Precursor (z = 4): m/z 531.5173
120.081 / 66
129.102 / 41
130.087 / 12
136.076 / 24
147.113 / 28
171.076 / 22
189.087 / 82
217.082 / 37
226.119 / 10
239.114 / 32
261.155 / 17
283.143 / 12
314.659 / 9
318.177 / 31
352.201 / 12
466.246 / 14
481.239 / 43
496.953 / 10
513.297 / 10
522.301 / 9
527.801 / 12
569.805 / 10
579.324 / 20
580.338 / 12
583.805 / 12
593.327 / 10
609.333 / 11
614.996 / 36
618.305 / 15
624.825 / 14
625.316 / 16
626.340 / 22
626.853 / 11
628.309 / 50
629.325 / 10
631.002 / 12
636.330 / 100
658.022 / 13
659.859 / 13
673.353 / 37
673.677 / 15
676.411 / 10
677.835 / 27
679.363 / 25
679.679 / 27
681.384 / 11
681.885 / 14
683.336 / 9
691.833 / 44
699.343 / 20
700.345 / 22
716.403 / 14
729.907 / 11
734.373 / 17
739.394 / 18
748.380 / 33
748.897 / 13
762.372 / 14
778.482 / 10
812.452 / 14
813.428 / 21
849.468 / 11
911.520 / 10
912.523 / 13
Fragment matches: {"120.081": "imm F", "129.102": "y1-H2O", "130.087": "y1-NH3", "136.076": "imm Y", "147.113": "y1", "189.087": "a2", "217.082": "b2", "261.155": "y2", "314.659": "y5²⁺", "318.177": "y3", "481.239": "y4", "618.305": "b10²⁺", "628.309": "y5", "636.330": "y15³⁺", "691.833": "b11²⁺", "748.380": "b12²⁺"}
Candidate sequences: {"SEFRQNLGRM[Oxidation]FIFYGNK": "70%", "SEFRQNLGRMYLFYGNK": "20%"}
Different peptides fit this precursor.

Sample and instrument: Organism: Homo sapiens. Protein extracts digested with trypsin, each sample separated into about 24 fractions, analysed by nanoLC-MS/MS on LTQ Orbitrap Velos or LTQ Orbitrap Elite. The protein sample was treated with trypsin for digestion. MS/MS fragmentation: HCD.